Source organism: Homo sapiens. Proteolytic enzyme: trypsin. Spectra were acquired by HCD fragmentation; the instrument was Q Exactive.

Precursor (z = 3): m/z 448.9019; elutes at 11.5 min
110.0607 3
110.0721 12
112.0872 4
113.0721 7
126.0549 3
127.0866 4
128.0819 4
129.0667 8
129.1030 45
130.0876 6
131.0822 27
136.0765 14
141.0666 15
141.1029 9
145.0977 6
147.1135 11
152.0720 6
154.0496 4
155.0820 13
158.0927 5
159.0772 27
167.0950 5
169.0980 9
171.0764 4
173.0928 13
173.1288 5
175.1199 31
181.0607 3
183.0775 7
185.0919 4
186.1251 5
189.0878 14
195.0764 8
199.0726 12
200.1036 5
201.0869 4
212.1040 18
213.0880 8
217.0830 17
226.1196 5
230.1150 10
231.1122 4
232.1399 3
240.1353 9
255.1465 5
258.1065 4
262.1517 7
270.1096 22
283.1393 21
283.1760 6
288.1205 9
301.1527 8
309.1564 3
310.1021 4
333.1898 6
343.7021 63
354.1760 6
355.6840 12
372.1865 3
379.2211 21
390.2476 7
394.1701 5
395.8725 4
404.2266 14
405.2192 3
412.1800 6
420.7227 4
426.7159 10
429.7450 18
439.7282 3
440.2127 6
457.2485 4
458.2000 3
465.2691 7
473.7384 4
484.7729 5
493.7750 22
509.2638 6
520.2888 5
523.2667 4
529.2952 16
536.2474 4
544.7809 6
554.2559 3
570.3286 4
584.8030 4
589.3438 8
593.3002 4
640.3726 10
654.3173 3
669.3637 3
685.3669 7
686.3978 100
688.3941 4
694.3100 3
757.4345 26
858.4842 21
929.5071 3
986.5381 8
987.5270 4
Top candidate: ASEAGATAPK[Carbamidomethyl]ASAR [90%]
Elemental formula: C54H93N19O21 | Theoretical neutral mass: 1343.6793 Da | Precursor error: +3.4 ppm | Share of listed intensity explained: 63% | Bonds covered: 11 of 13 | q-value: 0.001 | Taxon: Homo sapiens | Order not fixed by the main ion series: A1-S2, S12-A13
Ion assignments:
* 175.1199 = y1
* 333.1898 = y3
* 404.2266 = y4
* 589.3438 = y5
* 686.3978 = y6
* 343.7021 = y6²⁺
* 757.4345 = y7
* 379.2211 = y7²⁺
* 858.4842 = y8
* 429.7450 = y8²⁺
* 465.2691 = y9²⁺
* 986.5381 = y10
* 493.7750 = y10²⁺
* 529.2952 = y11²⁺
* 159.0772 = b2
* 288.1205 = b3
* 158.0927 = y1-NH3
* 484.7729 = y10-H2O²⁺
* 520.2888 = y11-H2O²⁺
* 141.0666 = b2-H2O
* 270.1096 = b3-H2O
* 131.0822 = a2
* 129.0667 = int AG
* 141.1029 = int AP-CO
* 145.0977 = int AT-CO
* 155.0820 = int AT-H2O
* 169.0980 = int AP
* 173.0928 = int AT
* 183.0775 = int EA-H2O
* 189.0878 = int SE-CO
* 199.0726 = int SE-H2O
* 200.1036 = int AGA
* 201.0869 = int EA
* 212.1040 = int GAT-H2O
* 217.0830 = int SE
* 230.1150 = int GAT
* 283.1760 = int PK[Carbamidomethyl]
* 301.1527 = int AGAT
* 112.0872 = imm. R-NH3